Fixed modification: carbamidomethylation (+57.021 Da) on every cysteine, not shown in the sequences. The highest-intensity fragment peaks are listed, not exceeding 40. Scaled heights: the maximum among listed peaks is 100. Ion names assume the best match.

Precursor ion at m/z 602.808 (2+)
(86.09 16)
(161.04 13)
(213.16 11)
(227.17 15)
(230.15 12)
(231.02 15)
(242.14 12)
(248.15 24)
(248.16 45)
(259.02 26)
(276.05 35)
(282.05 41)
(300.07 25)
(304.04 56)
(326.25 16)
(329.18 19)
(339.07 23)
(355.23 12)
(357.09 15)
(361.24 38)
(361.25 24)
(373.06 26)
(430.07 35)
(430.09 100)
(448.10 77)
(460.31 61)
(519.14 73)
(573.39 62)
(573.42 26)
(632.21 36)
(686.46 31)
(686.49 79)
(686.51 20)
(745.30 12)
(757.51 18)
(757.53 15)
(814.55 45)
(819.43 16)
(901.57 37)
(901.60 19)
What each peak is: 304.04 y(2); 573.39 y(4); 373.06 b(3); 632.21 b(6); 901.57 b(8); 355.23 b(3)-H2O; 460.31 y(3) or b(4); 745.30 b(7) or y(6); 86.09 imm L/I
Match: QPM[Oxidation]SATLRER
Certainty: 55%
Next best: none
Observed mass: 1203.601 Da

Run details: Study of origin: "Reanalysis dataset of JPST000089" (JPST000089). Source organism: Homo sapiens. The digest was prepared with trypsin. Instrument used: TripleTOF 5600. MS2 resolution: low (0.5 m/z tolerance).